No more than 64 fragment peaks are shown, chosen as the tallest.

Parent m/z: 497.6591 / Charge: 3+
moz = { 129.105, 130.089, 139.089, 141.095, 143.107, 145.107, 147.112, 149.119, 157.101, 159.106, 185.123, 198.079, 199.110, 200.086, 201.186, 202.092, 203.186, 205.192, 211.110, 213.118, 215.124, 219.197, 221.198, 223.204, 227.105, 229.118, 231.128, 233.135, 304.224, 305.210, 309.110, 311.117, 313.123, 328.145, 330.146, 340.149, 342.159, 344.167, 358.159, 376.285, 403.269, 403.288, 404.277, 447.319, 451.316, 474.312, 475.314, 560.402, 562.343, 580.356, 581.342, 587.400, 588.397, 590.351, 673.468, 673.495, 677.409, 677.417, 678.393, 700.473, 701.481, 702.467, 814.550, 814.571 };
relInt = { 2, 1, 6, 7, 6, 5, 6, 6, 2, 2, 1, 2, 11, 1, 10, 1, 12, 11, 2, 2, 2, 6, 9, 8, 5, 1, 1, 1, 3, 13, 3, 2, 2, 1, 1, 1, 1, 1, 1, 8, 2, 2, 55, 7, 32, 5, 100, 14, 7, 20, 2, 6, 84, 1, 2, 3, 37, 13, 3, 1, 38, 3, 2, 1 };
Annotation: y1 +K[+304.2054] at 451.316; y2 +E at 580.356; y3 +P at 677.409; b1 +[+304.2054]-V at 404.277; b2 +A at 475.314; b3 +I at 588.397; b4 +L at 701.481; b5 +I at 814.571; y2-H2O at 562.343; a1 at 376.285; a2 at 447.319; a3 at 560.402; tag ion at 305.210
Candidate sequences:
1. [+304.2054]-VAILIPEK[+304.2054]	near certain
Molecular formula: C56[13C]14H123N15[15N]2O17 | Precursor error: -9.3 ppm | Matched intensity: 69% | Backbone bonds with an ion: 7 of 7 | From protein: Calcium-activated chloride channel regulator 1 (CLCA1, A0ABI7YQI1)

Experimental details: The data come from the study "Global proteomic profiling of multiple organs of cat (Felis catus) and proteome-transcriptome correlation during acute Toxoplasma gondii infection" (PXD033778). The specimen is from Felis catus. Digested with trypsin. Mass spectrometer used: TripleTOF 5600.